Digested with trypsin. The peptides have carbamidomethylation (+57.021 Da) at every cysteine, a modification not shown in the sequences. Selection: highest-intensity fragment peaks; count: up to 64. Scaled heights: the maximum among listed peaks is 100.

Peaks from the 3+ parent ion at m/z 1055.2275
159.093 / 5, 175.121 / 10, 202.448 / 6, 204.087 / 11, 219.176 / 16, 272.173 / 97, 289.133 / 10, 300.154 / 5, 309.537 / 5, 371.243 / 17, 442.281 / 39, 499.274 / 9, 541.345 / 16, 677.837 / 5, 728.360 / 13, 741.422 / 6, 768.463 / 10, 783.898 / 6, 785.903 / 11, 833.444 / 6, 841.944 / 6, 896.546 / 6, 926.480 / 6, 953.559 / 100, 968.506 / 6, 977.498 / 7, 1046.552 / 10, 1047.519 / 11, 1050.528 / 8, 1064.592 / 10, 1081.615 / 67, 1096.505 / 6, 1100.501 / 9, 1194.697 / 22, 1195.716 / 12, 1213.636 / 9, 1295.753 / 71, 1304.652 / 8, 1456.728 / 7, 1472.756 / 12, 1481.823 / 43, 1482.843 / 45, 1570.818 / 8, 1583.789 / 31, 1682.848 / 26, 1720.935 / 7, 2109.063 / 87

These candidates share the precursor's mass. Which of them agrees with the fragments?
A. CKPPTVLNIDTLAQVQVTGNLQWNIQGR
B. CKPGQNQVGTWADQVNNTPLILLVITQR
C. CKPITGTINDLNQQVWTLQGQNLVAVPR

Result: C, CKPITGTINDLNQQVWTLQGQNLVAVPR.

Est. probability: 99%
Peak labels: 159.093 imm. W; 175.121 y1; 272.173 y2; 289.133 b2; 371.243 y3; 442.281 y4; 499.274 b4; 541.345 y5; 728.360 b13^2; 741.422 y13^2; 768.463 y7; 783.898 b14-NH3^2; 841.944 b15^2; 896.546 y8; 926.480 b16-NH3^2; 953.559 y9; 968.506 b9-NH3; 1064.592 y10-NH3; 1081.615 y10; 1194.697 y11; 1213.636 b11; 1295.753 y12; 1481.823 y13; 1583.789 b14; 1682.848 b15